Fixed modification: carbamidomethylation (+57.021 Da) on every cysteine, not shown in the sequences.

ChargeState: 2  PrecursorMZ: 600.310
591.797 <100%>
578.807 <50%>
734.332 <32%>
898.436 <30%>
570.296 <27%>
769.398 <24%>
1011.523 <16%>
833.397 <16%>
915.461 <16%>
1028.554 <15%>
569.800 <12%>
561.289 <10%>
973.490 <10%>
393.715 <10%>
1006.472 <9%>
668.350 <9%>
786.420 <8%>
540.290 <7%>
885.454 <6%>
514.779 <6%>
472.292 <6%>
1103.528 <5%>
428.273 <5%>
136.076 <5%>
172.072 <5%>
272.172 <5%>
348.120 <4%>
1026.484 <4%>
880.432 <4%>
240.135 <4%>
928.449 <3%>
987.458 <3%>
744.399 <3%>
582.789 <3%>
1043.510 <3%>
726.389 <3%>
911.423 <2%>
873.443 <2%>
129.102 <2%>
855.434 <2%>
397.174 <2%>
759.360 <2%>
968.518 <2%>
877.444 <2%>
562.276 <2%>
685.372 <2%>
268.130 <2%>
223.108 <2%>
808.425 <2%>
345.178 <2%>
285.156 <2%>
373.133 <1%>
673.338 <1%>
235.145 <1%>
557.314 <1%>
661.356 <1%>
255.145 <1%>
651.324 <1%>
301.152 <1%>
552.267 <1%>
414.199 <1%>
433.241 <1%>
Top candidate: [Carbamyl]-QIETQERPR
Confidence in the match: likely
Observed mass: 1198.605 Da
What each peak is: b1+ 172.072 | y2-NH3+ 255.145 | b2-NH3+ 268.130 | y2+ 272.172 | b2+ 285.156 | y6++ 393.715 | b3-NH3+ 397.174 | b3+ 414.199 | y3+ 428.273 | y8++ 514.779 | y4-NH3+ 540.290 | y4+ 557.314 | prec-NH3++ 591.797 | y5-NH3+ 668.350 | y5+ 685.372 | y6-NH3+ 769.398 | y6+ 786.420 | y7-NH3+ 898.436 | b7-NH3+ 911.423 | y7+ 915.461 | b7+ 928.449 | y8-NH3+ 1011.523 | y8+ 1028.554

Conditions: The sample derives from Homo sapiens. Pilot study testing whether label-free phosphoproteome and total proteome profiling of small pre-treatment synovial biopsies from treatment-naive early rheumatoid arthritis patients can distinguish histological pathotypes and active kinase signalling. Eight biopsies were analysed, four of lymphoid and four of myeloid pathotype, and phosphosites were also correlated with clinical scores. The sample: material: synovial tissue biopsy; clinical group: rheumatoid arthritis, myeloid pathotype; treatment: none (treatment-naive); extract: total proteome. Protein cleavage by trypsin. Mass spectrometer used: Q Exactive.